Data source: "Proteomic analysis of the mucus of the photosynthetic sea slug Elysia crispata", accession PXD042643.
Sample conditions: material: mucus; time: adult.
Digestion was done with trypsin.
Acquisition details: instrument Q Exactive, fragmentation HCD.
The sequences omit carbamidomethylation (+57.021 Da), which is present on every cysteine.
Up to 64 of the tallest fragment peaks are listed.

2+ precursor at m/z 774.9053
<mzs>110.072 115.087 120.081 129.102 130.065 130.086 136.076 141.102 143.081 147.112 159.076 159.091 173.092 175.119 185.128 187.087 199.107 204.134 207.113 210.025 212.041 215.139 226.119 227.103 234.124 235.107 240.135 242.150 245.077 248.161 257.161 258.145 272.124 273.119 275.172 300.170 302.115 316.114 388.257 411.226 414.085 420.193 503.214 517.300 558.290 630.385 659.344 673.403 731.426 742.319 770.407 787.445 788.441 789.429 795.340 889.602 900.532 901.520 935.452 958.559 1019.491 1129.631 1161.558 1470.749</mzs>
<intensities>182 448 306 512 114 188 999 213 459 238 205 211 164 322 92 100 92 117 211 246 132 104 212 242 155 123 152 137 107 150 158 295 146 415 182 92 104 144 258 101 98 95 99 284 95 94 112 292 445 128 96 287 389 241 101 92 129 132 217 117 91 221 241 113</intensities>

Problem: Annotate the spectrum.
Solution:
- 120.081: immonium F
- 129.102: y1-H2O
- 130.086: y1-NH3
- 147.112: y1
- 159.076: b2
- 257.161: y2-H2O
- 258.145: y2-NH3
- 273.119: b3
- 275.172: y2
- 388.257: y3
- 420.193: b4
- 517.300: y4
- 630.385: y5
- 731.426: y6
- 958.559: y8
- 1129.631: y10
- 1161.558: b11

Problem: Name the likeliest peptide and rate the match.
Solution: TGNFGNNITLELQK (99%)

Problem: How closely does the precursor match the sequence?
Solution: The m/z should be 774.9045 in theory, so the error is +1.1 ppm.

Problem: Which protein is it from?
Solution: Large ribosomal subunit protein eL22 (RRG08_052805, A0AAE1B6F2), residues 62 to 75.